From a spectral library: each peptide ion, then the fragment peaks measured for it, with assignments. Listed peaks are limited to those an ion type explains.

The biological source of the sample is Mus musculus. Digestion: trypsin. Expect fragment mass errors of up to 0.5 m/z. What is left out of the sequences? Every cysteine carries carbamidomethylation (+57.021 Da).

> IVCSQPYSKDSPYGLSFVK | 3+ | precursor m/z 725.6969
mz[185.21]=100 <a2>
mz[213.15]=43 <b2>
mz[246.25]=26 <y2>
mz[373.17]=35 <b3>
mz[480.26]=25 <y4>
mz[650.43]=35 <y6>
mz[794.63]=56 <y14^2>
mz[910.53]=53 <y8>
mz[935.58]=29 <b8>
mz[1031.75]=39 <y18^2>
mz[1112.60]=29 <y10>
mz[1240.65]=25 <y11>
mz[1327.73]=27 <y12>
mz[1587.81]=34 <y14>
mz[1588.77]=28 <y14 iso1>
Confidence: very strong